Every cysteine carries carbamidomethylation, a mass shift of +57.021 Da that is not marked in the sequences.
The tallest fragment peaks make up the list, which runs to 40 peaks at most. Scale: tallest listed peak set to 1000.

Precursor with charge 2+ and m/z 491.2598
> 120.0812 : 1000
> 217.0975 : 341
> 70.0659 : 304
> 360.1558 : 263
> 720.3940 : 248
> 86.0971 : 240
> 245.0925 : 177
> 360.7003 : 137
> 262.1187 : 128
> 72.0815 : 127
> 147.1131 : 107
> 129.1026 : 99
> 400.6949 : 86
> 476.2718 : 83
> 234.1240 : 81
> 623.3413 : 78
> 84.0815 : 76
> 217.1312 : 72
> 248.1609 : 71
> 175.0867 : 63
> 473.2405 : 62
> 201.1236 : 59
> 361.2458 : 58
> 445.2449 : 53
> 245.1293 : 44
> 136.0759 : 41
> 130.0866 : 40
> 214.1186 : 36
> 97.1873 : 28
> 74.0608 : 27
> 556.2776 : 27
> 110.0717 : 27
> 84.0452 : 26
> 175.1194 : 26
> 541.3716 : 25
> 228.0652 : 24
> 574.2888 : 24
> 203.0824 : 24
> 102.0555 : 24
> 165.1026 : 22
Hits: {"FNPFDLTK": "99%"}
Chemical formula: C47H68N10O13
Theoretical neutral mass: 980.4967 Da
Matched intensity: 75%
Neutral mass: 980.505 Da
Annotation:
> 120.0812 : 1000 (Imm-F)
> 217.0975 : 341 (unassigned)
> 70.0659 : 304 (Imm-P)
> 360.1558 : 263 (internal PFD)
> 720.3940 : 248 (y6)
> 86.0971 : 240 (Imm-L/I)
> 245.0925 : 177 (b2-NH3)
> 360.7003 : 137 (y6 2+)
> 262.1187 : 128 (b2)
> 72.0815 : 127 (unassigned)
> 147.1131 : 107 (y1)
> 129.1026 : 99 (y1-H2O)
> 400.6949 : 86 (unassigned)
> 476.2718 : 83 (y4)
> 234.1240 : 81 (a2)
> 623.3413 : 78 (y5)
> 84.0815 : 76 (Imm-K-NH3)
> 217.1312 : 72 (unassigned)
> 248.1609 : 71 (y2)
> 175.0867 : 63 (unassigned)
> 473.2405 : 62 (internal PFDL)
> 201.1236 : 59 (unassigned)
> 361.2458 : 58 (y3)
> 445.2449 : 53 (unassigned)
> 245.1293 : 44 (internal PF)
> 136.0759 : 41 (unassigned)
> 130.0866 : 40 (y1-NH3)
> 214.1186 : 36 (unassigned)
> 97.1873 : 28 (unassigned)
> 74.0608 : 27 (Imm-T)
> 556.2776 : 27 (unassigned)
> 110.0717 : 27 (unassigned)
> 84.0452 : 26 (unassigned)
> 175.1194 : 26 (unassigned)
> 541.3716 : 25 (unassigned)
> 228.0652 : 24 (unassigned)
> 574.2888 : 24 (internal PFDLT)
> 203.0824 : 24 (unassigned)
> 102.0555 : 24 (unassigned)
> 165.1026 : 22 (unassigned)

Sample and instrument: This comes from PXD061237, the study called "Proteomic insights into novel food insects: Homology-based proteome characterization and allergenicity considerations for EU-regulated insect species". Six edible insect species were profiled by nanoflow LC-MS/MS to build homology-based protein databases and detect allergens. The design compares species rather than treatments. The sample: material: dried whole insect powder. The protease here was trypsin. Note that the instrument was Q Exactive HF.